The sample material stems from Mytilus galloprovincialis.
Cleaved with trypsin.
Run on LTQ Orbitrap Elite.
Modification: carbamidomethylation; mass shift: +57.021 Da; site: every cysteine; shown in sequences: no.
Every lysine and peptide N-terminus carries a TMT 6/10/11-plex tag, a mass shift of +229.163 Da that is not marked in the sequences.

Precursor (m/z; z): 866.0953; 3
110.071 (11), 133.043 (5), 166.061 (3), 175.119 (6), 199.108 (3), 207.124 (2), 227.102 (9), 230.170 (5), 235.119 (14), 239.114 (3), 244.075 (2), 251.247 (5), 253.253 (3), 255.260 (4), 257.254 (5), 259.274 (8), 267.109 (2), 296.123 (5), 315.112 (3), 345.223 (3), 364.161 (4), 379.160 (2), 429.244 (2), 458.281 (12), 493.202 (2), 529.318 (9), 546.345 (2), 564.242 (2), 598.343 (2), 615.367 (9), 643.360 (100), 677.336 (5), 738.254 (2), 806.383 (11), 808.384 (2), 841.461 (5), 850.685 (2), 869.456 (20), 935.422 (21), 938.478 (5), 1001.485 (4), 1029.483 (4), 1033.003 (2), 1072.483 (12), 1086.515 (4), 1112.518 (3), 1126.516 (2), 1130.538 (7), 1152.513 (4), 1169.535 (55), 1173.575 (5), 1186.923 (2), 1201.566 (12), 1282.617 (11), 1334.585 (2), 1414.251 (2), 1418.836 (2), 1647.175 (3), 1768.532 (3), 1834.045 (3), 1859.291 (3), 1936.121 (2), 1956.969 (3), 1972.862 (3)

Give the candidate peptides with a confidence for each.
LDANPECTAILPHEEACTGLR
Confidence: 0.99

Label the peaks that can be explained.
| m/z | ion |
|---|---|
| 175.119 | y1 |
| 345.223 | y3 |
| 677.336 | y6 |
| 806.383 | y7 |
| 935.422 | y8 |
| 1072.483 | y9 |
| 1169.535 | y10 |
| 1282.617 | y11 |
| 458.281 | b2 |
| 529.318 | b3 |
| 643.360 | b4 |
| 869.456 | b6 |
| 1029.483 | b7 |
| 1130.538 | b8 |
| 1201.566 | b9 |
| 429.244 | y4-NH3 |
| 1152.513 | y10-NH3 |
| 1112.518 | b8-H2O |
| 615.367 | a4 |
| 841.461 | a6 |
| 1001.485 | a7 |
| 1173.575 | a9 |
| 199.108 | int PE-CO |
| 207.124 | int PH-CO |
| 227.102 | int PE |
| 235.119 | int PH |
| 239.114 | int HE-CO |
| 267.109 | int HE |
| 364.161 | int PHE |
| 493.202 | int PHEE |
| 564.242 | int PHEEA |
| 110.071 | imm(H) |
| 133.043 | imm(C(cam)) |
| 230.170 | tag ion |

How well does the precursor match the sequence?
m/z (calc) = 866.0947; error = +0.6 ppm.